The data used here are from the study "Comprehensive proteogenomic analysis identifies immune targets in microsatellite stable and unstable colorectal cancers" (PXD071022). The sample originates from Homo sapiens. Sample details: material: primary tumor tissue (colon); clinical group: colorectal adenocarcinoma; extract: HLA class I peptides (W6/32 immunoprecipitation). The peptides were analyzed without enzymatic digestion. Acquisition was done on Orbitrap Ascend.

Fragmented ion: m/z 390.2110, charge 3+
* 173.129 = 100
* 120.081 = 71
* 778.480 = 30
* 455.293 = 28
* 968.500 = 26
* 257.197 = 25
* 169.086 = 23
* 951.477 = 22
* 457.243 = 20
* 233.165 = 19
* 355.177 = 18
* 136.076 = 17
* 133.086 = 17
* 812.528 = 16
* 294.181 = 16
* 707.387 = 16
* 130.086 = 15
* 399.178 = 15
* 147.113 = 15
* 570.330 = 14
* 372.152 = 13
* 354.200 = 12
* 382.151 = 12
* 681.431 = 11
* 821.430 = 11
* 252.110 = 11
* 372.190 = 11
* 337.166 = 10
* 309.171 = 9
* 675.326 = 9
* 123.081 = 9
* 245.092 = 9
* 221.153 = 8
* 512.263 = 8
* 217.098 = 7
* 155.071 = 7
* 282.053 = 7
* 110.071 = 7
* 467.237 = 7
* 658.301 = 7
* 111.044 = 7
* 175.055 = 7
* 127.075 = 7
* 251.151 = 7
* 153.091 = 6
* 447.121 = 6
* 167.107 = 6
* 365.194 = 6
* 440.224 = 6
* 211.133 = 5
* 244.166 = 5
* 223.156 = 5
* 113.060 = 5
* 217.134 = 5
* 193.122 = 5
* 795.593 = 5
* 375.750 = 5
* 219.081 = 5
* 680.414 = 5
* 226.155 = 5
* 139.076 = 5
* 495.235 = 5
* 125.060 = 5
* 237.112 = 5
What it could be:
1) SLFNHIYFK - 0.99
Mods: none
Protein match: V-type proton ATPase 116 kDa subunit a 1 (ATP6V0A1, Q93050)
Precursor neutral mass: 1167.611 Da
Matched peaks: 173.129 a2 | 120.081 F immonium | 968.500 y7 | 951.477 y7-NH3 | 457.243 y3 | 136.076 Y immonium | 294.181 y2 | 707.387 y5 | 130.086 y1-NH3 | 399.178 int FNH | 147.113 y1 | 570.330 y4 | 354.200 y5(2+) | 821.430 y6 | 252.110 int NH | 512.263 int LFNH | 110.071 H immonium | 251.151 int HI | 365.194 int NHI | 223.156 int HI-CO